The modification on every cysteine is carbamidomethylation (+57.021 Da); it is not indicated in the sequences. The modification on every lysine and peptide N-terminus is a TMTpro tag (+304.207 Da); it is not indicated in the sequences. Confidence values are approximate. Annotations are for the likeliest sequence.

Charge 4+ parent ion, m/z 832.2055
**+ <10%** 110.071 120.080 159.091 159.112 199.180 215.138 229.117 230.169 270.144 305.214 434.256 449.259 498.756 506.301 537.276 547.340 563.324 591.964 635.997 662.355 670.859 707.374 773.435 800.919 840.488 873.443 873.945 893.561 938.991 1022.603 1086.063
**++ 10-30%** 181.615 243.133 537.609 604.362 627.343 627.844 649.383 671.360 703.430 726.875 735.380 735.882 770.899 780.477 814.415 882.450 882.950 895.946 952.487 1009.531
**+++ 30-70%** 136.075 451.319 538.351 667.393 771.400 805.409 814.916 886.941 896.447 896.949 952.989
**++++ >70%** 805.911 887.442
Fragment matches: 110.071 immonium H, 136.075 immonium Y, 215.138 int(IT), 229.117 int(VE), 243.133 int(EL), 305.214 intact tag, 434.256 b1, 449.259 b6²⁺, 451.319 y1, 538.351 y2, 604.362 b3, 627.343 b9²⁺, 649.383 y3-H2O, 667.393 y3, 670.859 b10²⁺, 671.360 b10²⁺ M+1, 703.430 b4, 735.380 b11²⁺, 770.899 b12²⁺, 780.477 y4, 805.409 b13-H2O²⁺, 814.415 b13²⁺, 840.488 b5, 886.941 b14-H2O²⁺, 893.561 y5, 895.946 b14²⁺, 952.487 b15²⁺, 1022.603 y6
Putative IDs:
- EAVVHGLNESEASYLITSVELLESK, confident
Formula: C135[13C]14H243N31[15N]4O49 | Monoisotopic mass: 3324.7950 Da | Error: -0.6 ppm | Backbone bonds with an ion: 18 of 24 | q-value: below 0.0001 | Taxon: Homo sapiens | Residues whose order the peaks leave open: A2-V3, L7-E9, I16-V19

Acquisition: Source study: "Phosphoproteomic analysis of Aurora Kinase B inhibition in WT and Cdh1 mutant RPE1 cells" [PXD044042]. Source species: Homo sapiens. Sample details: strain: RPE1; material: cells; tmt mix: wild type and Cdh1 mutant, barasertib and untreated. Protein cleavage by trypsin. The peptide ions were fragmented by HCD; the mass spectrometer was Orbitrap Eclipse.